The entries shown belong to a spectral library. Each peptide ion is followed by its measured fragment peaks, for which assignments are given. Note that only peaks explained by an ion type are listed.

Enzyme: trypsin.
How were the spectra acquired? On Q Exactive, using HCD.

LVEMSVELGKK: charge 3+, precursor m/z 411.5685
129.103: 100 = y1-H2O
130.086: 35 = y1-NH3
147.113: 45 = y1
185.165: 60 = a2
213.160: 19 = b2
275.208: 8 = y2
332.229: 21 = y3
342.203: 8 = b3
445.314: 22 = y4
556.346: 10 = y5-H2O
574.358: 20 = y5
673.426: 7 = y6
760.458: 27 = y7
891.490: 10 = y8
Match confidence: very high

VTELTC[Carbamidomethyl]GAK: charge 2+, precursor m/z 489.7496
129.102: 100 = y1-H2O
130.086: 43 = y1-NH3
147.113: 47 = y1
173.128: 83 = a2
183.113: 48 = b2-H2O
200.139: 9 = y2-H2O
201.124: 35 = b2
218.150: 13 = y2
275.171: 90 = y3
289.096: 16 = internal C[Carbamidomethyl]GA
312.156: 23 = b3-H2O
319.106: 10 = internal TC[Carbamidomethyl]G
435.202: 49 = y4
536.249: 76 = y5
649.334: 75 = y6
760.362: 22 = y7-H2O
778.374: 91 = y7
879.421: 65 = y8
Match confidence: very high